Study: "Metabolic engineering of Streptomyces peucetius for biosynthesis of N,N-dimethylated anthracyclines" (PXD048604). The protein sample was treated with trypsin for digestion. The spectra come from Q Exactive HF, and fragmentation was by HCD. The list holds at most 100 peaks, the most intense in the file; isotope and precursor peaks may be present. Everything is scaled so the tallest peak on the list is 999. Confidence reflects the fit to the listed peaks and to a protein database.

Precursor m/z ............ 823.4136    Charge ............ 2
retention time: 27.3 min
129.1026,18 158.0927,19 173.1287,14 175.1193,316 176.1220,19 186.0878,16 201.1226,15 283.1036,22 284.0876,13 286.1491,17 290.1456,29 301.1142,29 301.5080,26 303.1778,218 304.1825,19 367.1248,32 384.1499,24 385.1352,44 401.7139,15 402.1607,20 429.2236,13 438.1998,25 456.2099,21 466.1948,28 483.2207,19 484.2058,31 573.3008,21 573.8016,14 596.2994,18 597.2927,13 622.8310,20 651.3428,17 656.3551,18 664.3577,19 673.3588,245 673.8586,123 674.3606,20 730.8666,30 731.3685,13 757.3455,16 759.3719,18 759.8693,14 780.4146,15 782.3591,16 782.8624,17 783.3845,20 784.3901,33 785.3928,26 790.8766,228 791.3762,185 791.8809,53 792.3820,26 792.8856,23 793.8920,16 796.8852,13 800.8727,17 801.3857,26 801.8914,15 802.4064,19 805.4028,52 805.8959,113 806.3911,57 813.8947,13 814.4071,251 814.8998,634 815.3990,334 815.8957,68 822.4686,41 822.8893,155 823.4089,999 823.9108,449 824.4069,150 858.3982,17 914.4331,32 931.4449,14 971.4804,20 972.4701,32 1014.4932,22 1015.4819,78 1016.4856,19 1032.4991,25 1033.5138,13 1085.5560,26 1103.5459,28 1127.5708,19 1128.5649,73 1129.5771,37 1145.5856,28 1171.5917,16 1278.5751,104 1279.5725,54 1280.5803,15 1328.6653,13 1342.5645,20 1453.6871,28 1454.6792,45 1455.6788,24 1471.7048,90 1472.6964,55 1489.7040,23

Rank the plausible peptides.
QGDTVLTEEQVRDR (99%)

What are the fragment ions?
- 175.12: y1
- 290.15: y2
- 802.41: y6
- 931.44: y7
- 1032.50: y8
- 1145.59: y9
- 573.30: y9²⁺
- 622.83: y10²⁺
- 673.36: y11²⁺
- 730.87: y12²⁺
- 759.37: y13²⁺
- 186.09: b2
- 301.11: b3
- 402.16: b4
- 1471.70: b13
- 429.22: y3-NH3
- 656.36: y5-NH3
- 784.39: y6-H2O
- 914.43: y7-NH3
- 1014.49: y8-H2O
- 1015.48: y8-NH3
- 1127.57: y9-H2O
- 1128.56: y9-NH3
- 1328.67: y11-NH3
- 664.36: y11-H2O²⁺
- 283.10: b3-H2O
- 284.09: b3-NH3
- 384.15: b4-H2O
- 385.14: b4-NH3
- 483.22: b5-H2O
- 484.21: b5-NH3
- 596.30: b6-H2O
- 597.29: b6-NH3
- 1453.69: b13-H2O
- 1454.68: b13-NH3
- 158.09: a2
- 814.41: precursor-H2O²⁺
- 814.90: precursor-NH3²⁺
- 823.41: precursor²⁺
- 173.13: TV-CO internal
- 201.12: TV internal
- 176.12: y1+i
- 573.80: y9²⁺+i
- 673.86: y11²⁺+i
- 674.36: y11²⁺+2i
- 731.37: y12²⁺+i
- 759.87: y13²⁺+i
- 785.39: y6-H2O+i
- 815.40: precursor-NH3²⁺+i
- 815.90: precursor-NH3²⁺+2i
- 823.91: precursor²⁺+i
- 824.41: precursor²⁺+2i
- 1016.49: y8-NH3+i
- 1129.58: y9-NH3+i
- 1455.68: b13-NH3+i
- 1472.70: b13+i

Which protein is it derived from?
3-hydroxyacyl-CoA dehydrogenase NAD-binding domain-containing protein (OGH68_29135, A0ABY6IHF2), residues 627 to 640.

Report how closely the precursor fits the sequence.
The deviation from the calculated m/z of 823.4106 is +3.6 ppm.

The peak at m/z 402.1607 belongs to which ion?
m/z 402.1607 is due to b4, that is, the first 4 residues (QGDT), charge 1+.

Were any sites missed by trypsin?
Yes: after R12 (1 in all).